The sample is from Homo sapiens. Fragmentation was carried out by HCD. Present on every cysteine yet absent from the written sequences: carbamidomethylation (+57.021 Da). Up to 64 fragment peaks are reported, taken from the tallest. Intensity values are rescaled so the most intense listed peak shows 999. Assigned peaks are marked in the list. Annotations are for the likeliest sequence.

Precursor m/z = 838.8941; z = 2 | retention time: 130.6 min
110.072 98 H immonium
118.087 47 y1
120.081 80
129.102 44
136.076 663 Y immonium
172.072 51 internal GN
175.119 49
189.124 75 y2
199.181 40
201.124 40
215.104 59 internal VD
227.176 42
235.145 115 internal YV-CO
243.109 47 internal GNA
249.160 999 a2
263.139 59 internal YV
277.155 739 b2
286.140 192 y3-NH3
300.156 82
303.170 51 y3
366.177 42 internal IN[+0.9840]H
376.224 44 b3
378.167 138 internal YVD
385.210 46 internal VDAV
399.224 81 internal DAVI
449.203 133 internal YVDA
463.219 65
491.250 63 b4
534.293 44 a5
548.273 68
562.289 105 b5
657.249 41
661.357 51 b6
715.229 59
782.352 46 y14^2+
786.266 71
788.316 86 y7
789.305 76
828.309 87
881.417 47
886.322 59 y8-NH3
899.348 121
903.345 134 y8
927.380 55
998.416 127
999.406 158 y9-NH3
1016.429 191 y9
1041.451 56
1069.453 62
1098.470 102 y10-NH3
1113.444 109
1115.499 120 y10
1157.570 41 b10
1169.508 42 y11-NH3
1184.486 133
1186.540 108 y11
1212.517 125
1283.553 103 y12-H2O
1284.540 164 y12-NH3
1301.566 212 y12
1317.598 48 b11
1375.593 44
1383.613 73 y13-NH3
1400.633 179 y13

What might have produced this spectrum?
* IYVDAVIN[+0.9840]HMCGNAV 95%

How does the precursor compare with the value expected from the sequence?
Using the theoretical m/z of 838.8922, one obtains an error of +2.3 ppm.